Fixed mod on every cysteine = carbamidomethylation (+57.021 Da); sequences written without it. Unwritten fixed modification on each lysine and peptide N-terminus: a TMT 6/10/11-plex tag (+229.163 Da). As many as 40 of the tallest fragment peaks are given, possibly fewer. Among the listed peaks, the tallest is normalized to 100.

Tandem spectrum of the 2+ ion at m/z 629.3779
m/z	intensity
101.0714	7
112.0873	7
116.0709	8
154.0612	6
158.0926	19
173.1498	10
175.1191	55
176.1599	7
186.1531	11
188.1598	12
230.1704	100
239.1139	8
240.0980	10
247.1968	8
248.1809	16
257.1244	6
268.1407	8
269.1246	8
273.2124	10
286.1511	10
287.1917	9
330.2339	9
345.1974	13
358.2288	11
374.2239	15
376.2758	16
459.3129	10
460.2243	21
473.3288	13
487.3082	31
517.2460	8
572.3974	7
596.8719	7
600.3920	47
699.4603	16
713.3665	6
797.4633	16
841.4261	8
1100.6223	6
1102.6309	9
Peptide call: GSLLVQQQR
Confidence in the match: almost certain, 99%
PTMs: only the fixed ones
Formula: C51[13C]4H97N16[15N]O16
Calculated monoisotopic mass: 1256.7404 Da
Explained intensity: 55%
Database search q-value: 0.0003
Order not fixed by the main ion series: none
Fragment annotation:
101.0714: imm. Q
112.0873: imm. R-NH3
158.0926: y1-NH3
175.1191: y1
230.1704: cleaved tag
286.1511: y2-NH3
287.1917: b1
374.2239: b2
459.3129: a3
487.3082: b3
572.3974: a4
600.3920: b4
699.4603: b5

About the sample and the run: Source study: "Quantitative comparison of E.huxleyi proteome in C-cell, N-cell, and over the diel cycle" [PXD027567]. The sample was prepared from Emiliania huxleyi. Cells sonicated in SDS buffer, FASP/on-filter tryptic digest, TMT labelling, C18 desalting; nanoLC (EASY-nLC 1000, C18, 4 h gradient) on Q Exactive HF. The protease here was trypsin. Spectra were recorded on Q Exactive HF using HCD fragmentation.